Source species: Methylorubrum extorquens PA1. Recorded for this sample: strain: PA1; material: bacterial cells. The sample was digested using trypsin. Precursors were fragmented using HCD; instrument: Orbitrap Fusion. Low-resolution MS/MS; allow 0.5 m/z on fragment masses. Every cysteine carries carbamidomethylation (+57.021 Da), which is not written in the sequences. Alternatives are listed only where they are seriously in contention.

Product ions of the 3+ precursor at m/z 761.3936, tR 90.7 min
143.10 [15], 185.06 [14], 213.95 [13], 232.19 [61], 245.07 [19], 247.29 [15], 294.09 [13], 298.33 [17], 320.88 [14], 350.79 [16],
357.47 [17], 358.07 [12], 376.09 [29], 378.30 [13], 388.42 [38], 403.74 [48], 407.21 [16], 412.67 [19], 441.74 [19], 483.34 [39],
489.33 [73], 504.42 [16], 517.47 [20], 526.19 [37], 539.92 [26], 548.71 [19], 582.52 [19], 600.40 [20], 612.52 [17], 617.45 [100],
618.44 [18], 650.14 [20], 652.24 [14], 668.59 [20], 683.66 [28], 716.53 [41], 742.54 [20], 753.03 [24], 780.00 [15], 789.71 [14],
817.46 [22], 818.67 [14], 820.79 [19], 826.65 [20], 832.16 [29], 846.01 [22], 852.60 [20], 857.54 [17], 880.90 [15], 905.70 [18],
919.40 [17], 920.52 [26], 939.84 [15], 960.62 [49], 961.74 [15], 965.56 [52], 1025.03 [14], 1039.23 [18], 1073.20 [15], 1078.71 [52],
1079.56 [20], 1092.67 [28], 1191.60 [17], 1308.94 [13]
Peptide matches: {"ALCEAHGLLLIMDEVQTGVGR": 0.99}
Molecular formula: C97H164N28O31S2
Calculated mass: 2281.1559 Da
Share of listed intensity explained: 40%
Backbone bonds with an ion: 9 of 20
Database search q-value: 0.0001
Species: Methylorubrum extorquens
Precursor neutral mass: 2281.159 Da
Order not fixed by the main ion series: A1-L8, I11-M12, D13-E14, G18-V19, G20-R21
Marked peaks: 232.19 y2, 388.42 y4, 483.34 b9^2, 489.33 y5, 539.92 b10^2, 600.40 y6-NH3, 617.45 y6, 618.44 y6 isotope, 716.53 y7, 852.60 b8, 960.62 y9, 961.74 y9 isotope, 965.56 b9, 1078.71 b10, 1079.56 b10 isotope